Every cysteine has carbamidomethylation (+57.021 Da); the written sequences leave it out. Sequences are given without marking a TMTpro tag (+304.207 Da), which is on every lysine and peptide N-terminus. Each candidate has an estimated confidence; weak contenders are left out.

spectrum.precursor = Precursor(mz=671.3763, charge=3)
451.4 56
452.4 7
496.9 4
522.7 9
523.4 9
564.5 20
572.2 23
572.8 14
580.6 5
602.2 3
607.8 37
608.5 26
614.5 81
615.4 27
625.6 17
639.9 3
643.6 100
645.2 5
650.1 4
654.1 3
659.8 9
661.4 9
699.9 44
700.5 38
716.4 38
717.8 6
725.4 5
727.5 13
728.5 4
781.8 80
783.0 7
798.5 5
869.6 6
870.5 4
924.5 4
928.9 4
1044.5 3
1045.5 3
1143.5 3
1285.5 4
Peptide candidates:
* SNFNNYVAAIYK: 99%
Formula: C81[13C]14H144N18[15N]4O25 | Share of listed intensity explained: 68% | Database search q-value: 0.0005 | Protein: Phospholipid phosphatase 2 (Plpp2, Q9DAX2) | Residues: 86-97 | Measured neutral mass: 2011.107 Da
Peaks accounted for: 451.4 y_1; 452.4 y_1 isotope; 522.7 b_6²⁺; 572.2 b_7²⁺; 607.8 b_8²⁺; 614.5 y_2; 615.4 y_2 isotope; 643.6 b_9²⁺; 699.9 b_10²⁺; 727.5 y_3; 728.5 y_3 isotope; 781.8 b_11²⁺; 798.5 y_4; 869.6 y_5; 870.5 y_5 isotope; 1044.5 b_6; 1143.5 b_7; 1285.5 b_9

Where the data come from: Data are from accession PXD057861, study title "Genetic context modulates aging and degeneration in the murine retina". Sample organism: Mus musculus. Sample details: material: retina; mixed conditions: nine mouse strains at 4, 12 and 18 months, both sexes, plus pooled carrier channel. The digest was prepared with trypsin. The instrument in this experiment was Orbitrap Eclipse; ions were fragmented by CID. MS2 resolution: low (0.5 m/z tolerance).